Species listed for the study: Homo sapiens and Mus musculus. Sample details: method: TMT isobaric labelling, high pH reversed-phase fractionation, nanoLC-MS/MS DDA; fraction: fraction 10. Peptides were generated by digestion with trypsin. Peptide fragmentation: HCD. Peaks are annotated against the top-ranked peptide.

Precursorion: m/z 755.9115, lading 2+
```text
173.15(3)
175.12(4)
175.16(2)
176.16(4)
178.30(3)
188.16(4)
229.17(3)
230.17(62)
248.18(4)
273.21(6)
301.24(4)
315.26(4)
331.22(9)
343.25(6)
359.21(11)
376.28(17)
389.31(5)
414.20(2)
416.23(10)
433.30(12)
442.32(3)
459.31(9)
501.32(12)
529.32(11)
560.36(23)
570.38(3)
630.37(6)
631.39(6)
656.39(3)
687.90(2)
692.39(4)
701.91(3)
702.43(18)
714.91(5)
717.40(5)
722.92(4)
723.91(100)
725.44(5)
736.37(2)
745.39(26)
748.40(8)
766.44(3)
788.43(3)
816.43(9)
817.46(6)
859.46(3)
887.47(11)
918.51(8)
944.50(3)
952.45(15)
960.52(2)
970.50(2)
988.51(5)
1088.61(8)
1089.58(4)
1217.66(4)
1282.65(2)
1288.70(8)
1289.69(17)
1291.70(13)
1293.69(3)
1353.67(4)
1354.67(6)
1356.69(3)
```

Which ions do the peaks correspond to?
* 376.28 = y1 +K[TMT6plex]
* 359.21 = b1 +[TMT6plex]-E
* 416.23 = b2 +G
* 529.32 = b3 +I
* 630.37 = b4 +T
* 745.39 = b5 +D
* 816.43 = b6 +A
* 887.47 = b7 +A
* 988.51 = b8 +T
* 459.31 = y2-64
* 560.36 = y3-64
* 702.43 = y5-64
* 817.46 = y6-64
* 918.51 = y7-64
* 970.50 = b8-18
* 331.22 = a1
* 501.32 = a3
* 717.40 = a5
* 788.43 = a6
* 960.52 = a8
* 723.91 = precursor-64^2
* 230.17 = intact tag

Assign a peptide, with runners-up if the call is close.
1. [TMT6plex]-EGITDAATM[Oxidation]K[TMT6plex] [99%]

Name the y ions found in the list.
y1.

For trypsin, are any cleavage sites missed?
No missed sites.